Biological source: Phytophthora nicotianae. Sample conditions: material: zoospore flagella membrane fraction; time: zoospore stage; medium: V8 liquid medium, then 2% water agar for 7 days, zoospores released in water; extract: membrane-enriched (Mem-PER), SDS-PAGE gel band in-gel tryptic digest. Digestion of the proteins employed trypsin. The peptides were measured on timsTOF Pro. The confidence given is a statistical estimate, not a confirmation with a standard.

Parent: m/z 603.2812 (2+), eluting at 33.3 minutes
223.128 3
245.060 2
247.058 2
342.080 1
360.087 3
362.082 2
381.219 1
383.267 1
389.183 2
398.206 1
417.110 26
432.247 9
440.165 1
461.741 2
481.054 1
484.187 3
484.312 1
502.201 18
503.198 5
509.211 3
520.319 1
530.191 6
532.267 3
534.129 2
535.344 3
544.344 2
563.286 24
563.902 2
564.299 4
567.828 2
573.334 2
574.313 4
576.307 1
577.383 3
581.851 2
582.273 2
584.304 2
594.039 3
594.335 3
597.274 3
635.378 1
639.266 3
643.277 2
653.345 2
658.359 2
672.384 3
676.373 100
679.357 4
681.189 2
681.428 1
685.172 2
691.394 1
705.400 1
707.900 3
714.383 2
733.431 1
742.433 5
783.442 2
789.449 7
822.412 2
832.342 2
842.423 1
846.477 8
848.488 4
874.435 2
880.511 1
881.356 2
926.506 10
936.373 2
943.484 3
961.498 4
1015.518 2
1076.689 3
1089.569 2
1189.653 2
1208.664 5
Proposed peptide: C[Pyro-carbamidomethyl]TDGIIMGVEK, 0.75
Peak annotations:
432.247  y4
563.286  y5
676.373  y6
789.449  y7
846.477  y8
961.498  y9
245.060  b2
360.087  b3
417.110  b4
530.191  b5
643.277  b6
658.359  y6-H2O
943.484  y9-H2O
342.080  b3-H2O
502.201  a5